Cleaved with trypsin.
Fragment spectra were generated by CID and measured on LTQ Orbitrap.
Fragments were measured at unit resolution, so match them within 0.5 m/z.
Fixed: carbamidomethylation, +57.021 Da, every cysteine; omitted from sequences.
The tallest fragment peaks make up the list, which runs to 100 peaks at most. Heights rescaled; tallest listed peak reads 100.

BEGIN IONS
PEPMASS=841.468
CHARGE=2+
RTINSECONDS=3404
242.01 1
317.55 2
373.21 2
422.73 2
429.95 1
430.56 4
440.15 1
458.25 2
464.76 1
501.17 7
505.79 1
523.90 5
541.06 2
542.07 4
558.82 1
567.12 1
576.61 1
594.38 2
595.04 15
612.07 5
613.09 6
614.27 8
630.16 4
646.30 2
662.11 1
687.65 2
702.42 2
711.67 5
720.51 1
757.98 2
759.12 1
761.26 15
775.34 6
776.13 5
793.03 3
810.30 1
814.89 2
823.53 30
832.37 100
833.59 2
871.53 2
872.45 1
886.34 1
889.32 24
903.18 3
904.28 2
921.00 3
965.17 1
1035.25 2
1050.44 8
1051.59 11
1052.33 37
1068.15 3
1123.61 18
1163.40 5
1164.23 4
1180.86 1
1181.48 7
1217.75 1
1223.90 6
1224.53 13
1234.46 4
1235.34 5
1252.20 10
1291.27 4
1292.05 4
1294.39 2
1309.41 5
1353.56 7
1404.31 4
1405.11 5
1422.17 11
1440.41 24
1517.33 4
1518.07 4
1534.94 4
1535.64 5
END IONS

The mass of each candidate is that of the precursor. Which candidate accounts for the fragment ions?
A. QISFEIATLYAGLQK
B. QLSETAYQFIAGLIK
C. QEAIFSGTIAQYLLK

B
b and y ions with a match: 6 for A, 24 for B and 4 for C.

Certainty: 0.99
Fragment annotation: 373.21: y3; 458.25: b4; 501.17: y5; 541.06: b5-H2O; 542.07: b5-NH3; 612.07: b6-H2O; 613.09: b6-NH3; 614.27: y6; 630.16: b6; 761.26: y7; 775.34: b7-H2O; 793.03: b7; 832.37: parent-H2O++; 889.32: y8; 903.18: b8-H2O; 1050.44: b9-H2O; 1052.33: y9; 1068.15: b9; 1123.61: y10; 1163.40: b10-H2O; 1164.23: b10-H2O iso1; 1181.48: b10; 1224.53: y11; 1234.46: b11-H2O; 1235.34: b11-NH3; 1252.20: b11; 1309.41: b12; 1353.56: y12; 1440.41: y13